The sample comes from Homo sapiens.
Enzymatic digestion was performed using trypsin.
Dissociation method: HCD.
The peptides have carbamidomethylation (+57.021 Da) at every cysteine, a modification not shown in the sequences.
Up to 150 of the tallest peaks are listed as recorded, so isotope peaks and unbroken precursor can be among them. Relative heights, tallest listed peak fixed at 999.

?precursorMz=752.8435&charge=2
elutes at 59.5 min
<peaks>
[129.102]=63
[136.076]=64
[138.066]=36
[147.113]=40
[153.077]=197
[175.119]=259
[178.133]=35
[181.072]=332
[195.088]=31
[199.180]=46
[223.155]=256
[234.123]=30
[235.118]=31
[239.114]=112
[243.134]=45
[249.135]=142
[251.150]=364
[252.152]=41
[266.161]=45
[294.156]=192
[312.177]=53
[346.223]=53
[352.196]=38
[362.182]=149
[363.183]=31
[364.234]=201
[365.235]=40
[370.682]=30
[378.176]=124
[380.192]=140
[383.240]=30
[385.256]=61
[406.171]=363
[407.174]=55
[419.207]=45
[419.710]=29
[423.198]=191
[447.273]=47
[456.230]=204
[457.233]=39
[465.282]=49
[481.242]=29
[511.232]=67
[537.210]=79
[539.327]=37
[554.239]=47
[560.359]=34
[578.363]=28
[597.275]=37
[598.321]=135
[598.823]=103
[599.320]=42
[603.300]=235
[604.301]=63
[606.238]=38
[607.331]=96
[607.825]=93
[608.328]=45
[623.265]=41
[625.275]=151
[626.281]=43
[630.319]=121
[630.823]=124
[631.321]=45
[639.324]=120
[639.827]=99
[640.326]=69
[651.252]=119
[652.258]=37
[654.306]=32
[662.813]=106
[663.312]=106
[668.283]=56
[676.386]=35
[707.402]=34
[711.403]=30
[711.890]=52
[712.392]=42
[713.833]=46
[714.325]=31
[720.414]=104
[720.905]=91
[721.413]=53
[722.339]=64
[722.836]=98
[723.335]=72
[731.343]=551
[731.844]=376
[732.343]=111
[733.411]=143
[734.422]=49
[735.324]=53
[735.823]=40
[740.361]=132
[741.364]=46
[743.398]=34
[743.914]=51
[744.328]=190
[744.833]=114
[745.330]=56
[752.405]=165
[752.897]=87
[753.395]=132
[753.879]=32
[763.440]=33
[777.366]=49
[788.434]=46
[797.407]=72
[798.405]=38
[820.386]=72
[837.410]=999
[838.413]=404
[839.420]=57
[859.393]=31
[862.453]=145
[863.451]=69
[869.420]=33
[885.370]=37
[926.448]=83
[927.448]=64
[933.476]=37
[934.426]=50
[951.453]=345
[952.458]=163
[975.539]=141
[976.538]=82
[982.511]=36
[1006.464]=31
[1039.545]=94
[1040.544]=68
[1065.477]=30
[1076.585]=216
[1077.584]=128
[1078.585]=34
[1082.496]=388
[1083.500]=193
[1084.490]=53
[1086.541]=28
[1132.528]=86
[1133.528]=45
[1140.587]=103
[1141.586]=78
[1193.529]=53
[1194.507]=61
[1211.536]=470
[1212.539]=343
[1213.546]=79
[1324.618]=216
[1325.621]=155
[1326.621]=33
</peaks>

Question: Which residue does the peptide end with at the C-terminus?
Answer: The residue is arginine (R).

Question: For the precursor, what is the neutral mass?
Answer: 1503.672 Da, the result of (m/z minus 1.00728) times 2.

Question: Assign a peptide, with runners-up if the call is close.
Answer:
* [Carbamyl]-HLEMNPHFGSHR (confident, 99%)

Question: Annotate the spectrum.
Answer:
y1: 175.119
y2: 312.177
y4: 456.230
y5: 603.300
y6: 740.361
y6++: 370.682
y7: 837.410
y7++: 419.207
y8: 951.453
y9: 1082.496
y10: 1211.536
y11: 1324.618
y11++: 662.813
b1: 181.072
b2: 294.156
b3: 423.198
b4: 554.239
b5: 668.283
y7-NH3: 820.386
y8-NH3: 934.426
y9-NH3: 1065.477
y10-NH3: 1194.507
y11-NH3++: 654.306
b5-NH3: 651.252
b7-NH3: 885.370
a1: 153.077
a2: 266.161
prec-NH3++: 744.328
internal-PH: 235.118
internal-LE: 243.134
y7++ 13C: 419.710
y4 13C: 457.233
y5 13C: 604.301
b5-NH3 13C: 652.258
y11++ 13C: 663.312
y6 13C: 741.364
prec-NH3++ 13C: 744.833
prec-NH3++ 13C2: 745.330
y7 13C: 838.413
y7 13C2: 839.420
y8 13C: 952.458
y9 13C: 1083.500
y10 13C: 1212.539
y10 13C2: 1213.546
y11 13C: 1325.621
y11 13C2: 1326.621

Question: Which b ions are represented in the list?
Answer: b1, b2, b3, b4 and b5.

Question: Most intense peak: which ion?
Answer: It is y7 at m/z 837.410: the last 7 residues (PHFGSHR), charge 1+.